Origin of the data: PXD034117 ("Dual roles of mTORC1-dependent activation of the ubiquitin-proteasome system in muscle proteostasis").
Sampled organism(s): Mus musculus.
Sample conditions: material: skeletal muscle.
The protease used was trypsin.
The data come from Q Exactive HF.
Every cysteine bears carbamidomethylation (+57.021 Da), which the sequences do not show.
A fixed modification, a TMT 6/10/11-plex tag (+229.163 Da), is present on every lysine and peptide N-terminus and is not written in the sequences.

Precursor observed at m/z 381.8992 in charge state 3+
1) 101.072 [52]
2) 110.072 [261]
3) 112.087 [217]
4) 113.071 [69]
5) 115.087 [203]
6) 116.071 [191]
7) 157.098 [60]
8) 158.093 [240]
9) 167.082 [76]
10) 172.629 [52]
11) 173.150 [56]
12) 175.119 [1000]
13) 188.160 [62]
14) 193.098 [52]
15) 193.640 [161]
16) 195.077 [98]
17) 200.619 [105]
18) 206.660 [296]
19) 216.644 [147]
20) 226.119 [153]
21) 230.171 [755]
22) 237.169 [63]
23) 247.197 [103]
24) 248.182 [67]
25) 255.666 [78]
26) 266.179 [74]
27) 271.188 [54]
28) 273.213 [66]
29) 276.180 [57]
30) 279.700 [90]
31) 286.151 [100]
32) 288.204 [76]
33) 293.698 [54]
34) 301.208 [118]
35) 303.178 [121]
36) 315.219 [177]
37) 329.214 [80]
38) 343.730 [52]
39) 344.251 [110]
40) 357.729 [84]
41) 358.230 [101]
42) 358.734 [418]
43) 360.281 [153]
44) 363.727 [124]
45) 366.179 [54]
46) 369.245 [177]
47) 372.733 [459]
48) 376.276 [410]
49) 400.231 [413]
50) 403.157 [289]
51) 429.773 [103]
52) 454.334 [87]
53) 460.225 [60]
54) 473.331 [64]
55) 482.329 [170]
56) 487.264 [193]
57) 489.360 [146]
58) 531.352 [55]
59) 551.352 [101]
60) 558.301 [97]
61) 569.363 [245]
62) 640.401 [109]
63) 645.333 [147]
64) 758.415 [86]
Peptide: RISASPQR 99%
Modified residues: only the fixed ones
Monoisotopic mass: 1142.6723 Da
Error: +3.0 ppm
Matched intensity: 48%
Backbone bonds with an ion: 7 of 7
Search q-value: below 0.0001
Precursor neutral mass: 1142.676 Da
Residues the ladder does not order: none
Ion assignments: 175.119 [y1], 303.178 [y2], 400.231 [y3], 200.619 [y3++], 487.264 [y4], 558.301 [y5], 645.333 [y6], 758.415 [y7], 193.640 [b1++], 293.698 [b3++], 329.214 [b4++], 372.733 [b5++], 158.093 [y1-NH3], 286.151 [y2-NH3], 482.329 [b2-NH3], 569.363 [b3-NH3], 640.401 [b4-NH3], 363.727 [b5-H2O++], 101.072 [Imm-Q], 112.087 [Imm-R-NH3], 230.171 [intact tag]